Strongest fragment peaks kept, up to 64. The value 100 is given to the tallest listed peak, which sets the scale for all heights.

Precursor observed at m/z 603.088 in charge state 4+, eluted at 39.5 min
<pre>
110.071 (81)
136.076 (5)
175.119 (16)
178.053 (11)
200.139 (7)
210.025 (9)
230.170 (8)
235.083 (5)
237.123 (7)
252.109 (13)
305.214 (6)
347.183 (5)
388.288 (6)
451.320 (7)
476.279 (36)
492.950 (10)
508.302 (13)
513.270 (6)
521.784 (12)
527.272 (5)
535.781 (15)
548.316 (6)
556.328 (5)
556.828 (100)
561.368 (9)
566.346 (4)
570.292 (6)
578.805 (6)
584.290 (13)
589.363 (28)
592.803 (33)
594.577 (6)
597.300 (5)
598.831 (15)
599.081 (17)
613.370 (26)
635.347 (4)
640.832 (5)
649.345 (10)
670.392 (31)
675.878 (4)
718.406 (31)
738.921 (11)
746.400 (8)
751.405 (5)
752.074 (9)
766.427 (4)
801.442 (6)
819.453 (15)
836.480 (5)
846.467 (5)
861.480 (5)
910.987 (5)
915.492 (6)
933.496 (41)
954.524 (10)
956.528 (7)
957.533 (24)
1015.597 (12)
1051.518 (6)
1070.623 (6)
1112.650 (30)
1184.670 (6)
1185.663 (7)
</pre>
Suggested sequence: (tmtpro)-GNIETNHNLPPSHK(tmtpro)SR (prob. 99%)
Mods: a TMTpro tag on the N-terminus and a TMTpro tag on K14; Elemental formula: C91[13C]14H171N29[15N]4O31; Monoisotopic mass: 2408.3170 Da; Bonds covered: 11 of 15; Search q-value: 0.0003; Taxon: Mus musculus; Neutral mass: 2408.323 Da
Explained peaks: y(7)^2 at 556.83, Imm-H at 110.07, b(6) at 933.50, b(2) at 476.28, b(8)^2 at 592.80, b(4) at 718.41, y(9)^2 at 670.39, y(7) at 1112.65, b(3) at 589.36, y(8)^2 at 613.37, parent-17^4+i at 599.08, y(1) at 175.12, b(7)^2 at 535.78, parent-17^4 at 598.83, b(5) at 819.45, b(8)-17^2 at 584.29, int NH at 252.11, y(6)^2 at 508.30, y(6) at 1015.60, y(10)^2 at 738.92, y(10)^3 at 492.95, b(9)^2 at 649.35, a(3) at 561.37, b(11)^2 at 746.40, y(7)-17^2 at 548.32, tag ion at 305.21, b(5)-18 at 801.44, b(6)-18 at 915.49, b(7)-17^2 at 527.27, b(9)-17^2 at 640.83, y(12)^2 at 846.47, y(13)^2 at 910.99

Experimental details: Organisms in this study: Acyrthosiphon pisum and Mus musculus. Sample details: material: tissue membrane protein fraction (pooled TMT mix of six tissues); tmt channels: kidney, heart, brain, liver, brown adipose tissue, white adipose tissue (2 replicates each), tissue mixture; extract: SDC-ACE enriched de-palmitoylated peptides; method: TMTpro labelling, high pH RP fractionation, Orbitrap Exploris 480, HCD; fraction: high pH fraction 05. The peptides result from digestion with trypsin. Acquired with HCD fragmentation.